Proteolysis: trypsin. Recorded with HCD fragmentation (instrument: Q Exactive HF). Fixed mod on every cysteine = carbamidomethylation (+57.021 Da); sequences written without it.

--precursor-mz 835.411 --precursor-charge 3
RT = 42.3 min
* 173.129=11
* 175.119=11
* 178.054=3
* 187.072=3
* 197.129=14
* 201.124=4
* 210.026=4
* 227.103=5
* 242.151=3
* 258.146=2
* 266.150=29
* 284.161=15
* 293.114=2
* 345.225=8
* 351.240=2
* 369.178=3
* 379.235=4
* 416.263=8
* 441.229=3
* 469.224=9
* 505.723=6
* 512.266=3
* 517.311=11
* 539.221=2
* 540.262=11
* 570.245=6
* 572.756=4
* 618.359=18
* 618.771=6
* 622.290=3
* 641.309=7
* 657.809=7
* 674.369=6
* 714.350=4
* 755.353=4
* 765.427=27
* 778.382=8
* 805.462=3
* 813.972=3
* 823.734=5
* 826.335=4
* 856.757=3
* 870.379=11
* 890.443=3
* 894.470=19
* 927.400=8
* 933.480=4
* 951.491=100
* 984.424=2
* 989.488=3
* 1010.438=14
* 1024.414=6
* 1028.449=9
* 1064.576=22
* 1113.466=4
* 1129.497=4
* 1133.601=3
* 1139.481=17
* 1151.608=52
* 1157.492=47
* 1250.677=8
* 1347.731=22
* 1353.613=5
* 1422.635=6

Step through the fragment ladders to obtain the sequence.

Taking the precursor at m/z 835.411 with its charge of 3+, we get a neutral mass of 2503.211 Da.

y series, read from the C-terminus, starting from water plus a proton (19.018):
y1 175.119: +156.101 = R
y3 345.225: +170.106 = possibly A + V, or G + L/I (order not shown)
y4 416.263: +71.038 = A
y5 517.311: +101.048 = T
y6 618.359: +101.048 = T
y7 765.427: +147.068 = F
y8 894.470: +129.043 = E
y9 951.491: +57.021 = G
y10 1064.576: +113.085 = L/I
y11 1151.608: +87.032 = S
y12 1250.677: +99.069 = V
y13 1347.731: +97.054 = P
Remainder from the last y ion to MH+: 1156.49 = residues not identified by this step

Reading the b ions from the N-terminus, with a proton (1.007) as the start:
b(n) 469.224: +468.217 = residues not identified by this step
b(n) 540.262: +71.038 = A
b(n) 641.309: +101.047 = T
b(n) 755.353: +114.044 = N
b(n) 870.379: +115.026 = a mass that would fit D
b(n) 927.400: +57.021 = G
b(n) 1028.449: +101.049 = T
b(n) 1157.492: +129.043 = E
b(n) 1353.613: +196.121 = possibly P + V (order not shown)

Putting the steps together: [468.217 Da]ATN[115.026 Da]GTEPVSLGEFTTA[170.106 Da]R. This is not a full sequence. Any L could be I.

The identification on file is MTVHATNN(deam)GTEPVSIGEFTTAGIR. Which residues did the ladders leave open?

Gap 468.217 -> MTVH (468.215)
Gap 115.026 -> N(deam) (115.027)
Gap 170.106 -> GI (170.106)
Its calculated mass is 2503.201 Da, and the precursor gives 2503.211.

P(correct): 98%
Fragment matches: y9 (951.491), y11 (1151.608), b11 (1157.492), internal PVS-H2O (266.150), y7 (765.427), y13 (1347.731), y10 (1064.576), y8 (894.470), y6 (618.359), b11-H2O (1139.481), internal PVS (284.161), internal PV (197.129), b10-H2O (1010.438), b8 (870.379), y5 (517.311), y1 (175.119), b5 (540.262), internal TV-CO (173.129), b10 (1028.449), b4 (469.224), y3 (345.225), b9 (927.400), y4 (416.263), y12 (1250.677), b6 (641.309), b12-H2O++ (618.771), b10-H2O++ (505.723), b11-H2O++ (570.245), b14-H2O (1422.635), y13++ (674.369), internal EP (227.103), b13 (1353.613), y9-H2O (933.480), b7 (755.353), a11 (1129.497), internal TV (201.124), internal AGI (242.151), a4 (441.229), y11-H2O (1133.601), a5 (512.266), b7-H2O++ (369.178), internal GE (187.072), internal SIG (258.146)